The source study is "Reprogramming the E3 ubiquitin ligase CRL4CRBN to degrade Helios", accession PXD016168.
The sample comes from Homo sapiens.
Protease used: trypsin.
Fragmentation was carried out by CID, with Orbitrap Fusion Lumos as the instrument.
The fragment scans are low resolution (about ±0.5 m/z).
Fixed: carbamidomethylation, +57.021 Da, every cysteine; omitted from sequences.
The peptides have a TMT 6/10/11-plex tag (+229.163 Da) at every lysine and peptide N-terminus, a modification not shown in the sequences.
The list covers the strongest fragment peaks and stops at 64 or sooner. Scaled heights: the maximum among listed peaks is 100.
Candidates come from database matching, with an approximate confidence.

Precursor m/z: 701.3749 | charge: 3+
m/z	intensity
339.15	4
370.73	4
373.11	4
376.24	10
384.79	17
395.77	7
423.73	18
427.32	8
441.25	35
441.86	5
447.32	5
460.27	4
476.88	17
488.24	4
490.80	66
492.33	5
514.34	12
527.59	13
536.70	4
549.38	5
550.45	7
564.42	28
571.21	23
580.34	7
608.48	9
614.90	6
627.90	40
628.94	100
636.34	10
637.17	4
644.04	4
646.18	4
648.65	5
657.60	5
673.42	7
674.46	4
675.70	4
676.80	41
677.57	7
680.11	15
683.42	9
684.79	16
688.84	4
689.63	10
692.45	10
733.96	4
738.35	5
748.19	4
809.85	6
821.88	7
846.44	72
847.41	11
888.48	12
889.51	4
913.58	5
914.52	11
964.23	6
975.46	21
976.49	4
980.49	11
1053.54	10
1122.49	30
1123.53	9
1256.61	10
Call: QHLCLVFEPLSM[Oxidation]NLR
Reliability: 99%
Matched intensity: 55% | Bond coverage: 8 of 14 | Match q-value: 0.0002 | Residues whose order the peaks leave open: Q1-L3, P9-L10, M12-R15
Labelled peaks:
- 384.79: b4^2+
- 423.73: y7^2+
- 441.25: b5^2+
- 488.24: y8^2+
- 490.80: b6^2+
- 549.38: y4
- 564.42: b7^2+
- 580.34: a3
- 608.48: b3
- 628.94: b8^2+
- 636.34: y5
- 637.17: y5 isotope
- 733.96: b10^2+
- 846.44: y7
- 847.41: y7 isotope
- 975.46: y8
- 976.49: y8 isotope
- 980.49: b6
- 1122.49: y9
- 1123.53: y9 isotope
- 1256.61: b8